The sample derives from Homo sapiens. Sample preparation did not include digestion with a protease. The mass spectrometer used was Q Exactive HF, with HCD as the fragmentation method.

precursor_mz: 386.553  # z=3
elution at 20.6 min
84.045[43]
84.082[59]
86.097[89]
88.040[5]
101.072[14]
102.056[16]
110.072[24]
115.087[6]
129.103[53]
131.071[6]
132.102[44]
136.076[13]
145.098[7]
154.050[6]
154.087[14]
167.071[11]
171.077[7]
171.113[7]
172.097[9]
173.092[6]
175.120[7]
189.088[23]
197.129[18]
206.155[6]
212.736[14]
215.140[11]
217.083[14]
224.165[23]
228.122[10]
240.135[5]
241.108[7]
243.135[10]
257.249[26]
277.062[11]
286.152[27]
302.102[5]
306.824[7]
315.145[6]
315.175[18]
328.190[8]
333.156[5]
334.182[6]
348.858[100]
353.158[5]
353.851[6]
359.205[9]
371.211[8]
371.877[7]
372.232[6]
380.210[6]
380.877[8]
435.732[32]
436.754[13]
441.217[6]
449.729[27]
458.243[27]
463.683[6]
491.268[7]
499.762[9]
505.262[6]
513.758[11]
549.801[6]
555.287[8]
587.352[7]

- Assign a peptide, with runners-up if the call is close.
    REREAVERL [0.95]

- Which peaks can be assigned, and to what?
  84.045 -> imm E-H2O; 86.097 -> imm L/I; 102.056 -> imm E; 132.102 -> y1; 286.152 -> b2; 371.211 -> b6++; 380.877 -> parent-NH3+++; 435.732 -> b7++; 436.754 -> y7++; 505.262 -> b8-NH3++; 587.352 -> y5

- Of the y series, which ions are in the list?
  y1, y5 and y7.

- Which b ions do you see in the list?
  b2, b6 and b7.

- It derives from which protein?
  Protein bassoon (BSN, Q9UPA5), residues 3468 to 3476.